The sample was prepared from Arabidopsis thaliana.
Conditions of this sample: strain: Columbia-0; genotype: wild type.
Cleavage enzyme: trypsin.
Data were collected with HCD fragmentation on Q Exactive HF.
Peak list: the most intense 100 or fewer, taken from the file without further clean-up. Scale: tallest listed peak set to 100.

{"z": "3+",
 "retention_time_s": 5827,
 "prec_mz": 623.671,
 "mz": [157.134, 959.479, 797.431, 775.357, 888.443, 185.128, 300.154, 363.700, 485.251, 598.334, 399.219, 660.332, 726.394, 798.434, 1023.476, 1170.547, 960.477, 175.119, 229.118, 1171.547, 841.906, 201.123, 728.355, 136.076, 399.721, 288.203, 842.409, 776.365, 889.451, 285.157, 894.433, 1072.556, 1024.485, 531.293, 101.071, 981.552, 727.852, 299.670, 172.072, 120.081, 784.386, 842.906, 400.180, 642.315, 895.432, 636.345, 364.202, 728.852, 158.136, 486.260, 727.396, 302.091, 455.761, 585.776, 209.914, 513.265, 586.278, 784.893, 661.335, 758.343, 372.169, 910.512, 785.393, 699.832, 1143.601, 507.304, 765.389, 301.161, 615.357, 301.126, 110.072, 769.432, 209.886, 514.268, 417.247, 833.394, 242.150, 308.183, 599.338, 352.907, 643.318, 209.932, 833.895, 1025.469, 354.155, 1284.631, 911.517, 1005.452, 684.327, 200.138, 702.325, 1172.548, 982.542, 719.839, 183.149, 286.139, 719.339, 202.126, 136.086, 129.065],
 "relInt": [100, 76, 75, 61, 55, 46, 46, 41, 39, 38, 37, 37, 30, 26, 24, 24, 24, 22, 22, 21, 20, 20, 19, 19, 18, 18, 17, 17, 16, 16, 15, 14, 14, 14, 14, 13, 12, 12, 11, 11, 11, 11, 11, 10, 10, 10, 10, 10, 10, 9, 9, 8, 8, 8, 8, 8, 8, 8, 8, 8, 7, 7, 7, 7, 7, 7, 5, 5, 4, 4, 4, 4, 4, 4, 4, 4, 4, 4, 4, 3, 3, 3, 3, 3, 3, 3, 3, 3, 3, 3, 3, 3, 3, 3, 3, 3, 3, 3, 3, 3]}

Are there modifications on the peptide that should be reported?
No reportable modification.

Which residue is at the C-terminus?
Arginine, R.

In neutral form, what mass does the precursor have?
In daltons, 1867.991, from (m/z − 1.00728) × 3.

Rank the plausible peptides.
HYAILQAIALDENELR (very likely)

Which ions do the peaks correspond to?
959.48 [y8] | 797.43 [b7] | 775.36 [y6] | 888.44 [y7] | 363.70 [b6^2+] | 485.25 [b4] | 598.33 [b5] | 399.22 [b7^2+] | 660.33 [y5] | 726.39 [b6] | 798.43 [b7 M+1] | 960.48 [y8 M+1] | 175.12 [y1] | 229.12 [internal LD] | 201.12 [internal LD-28] | 136.08 [Y immonium] | 399.72 [b7^2+ M+1] | 288.20 [y2] | 776.37 [y6 M+1] | 889.45 [y7 M+1] | 1072.56 [y9] | 531.29 [y4] | 101.07 [Q immonium] | 981.55 [b9] | 299.67 [b5^2+] | 642.32 [y5-18] | 364.20 [b6^2+ M+1] | 727.40 [b6 M+1] | 455.76 [b8^2+] | 661.34 [y5 M+1] | 372.17 [b3] | 910.51 [b8] | 1143.60 [y10] | 301.13 [b2] | 110.07 [H immonium] | 769.43 [a7] | 417.25 [y3] | 242.15 [internal LQ] | 599.34 [b5 M+1] | 643.32 [y5-18 M+1] | 354.16 [b3-18] | 911.52 [b8 M+1] | 202.13 [internal LD-28 M+1]
Probable second peptide in the scan: ALDLGNLFEEEEGFKR (3+, m/z 622.98): 185.13 [b2] | 300.15 [b3] | 507.30 [y4] | 636.35 [y5] | 765.39 [y6] | 894.43 [y7] | 1023.48 [y8] | 1170.55 [y9]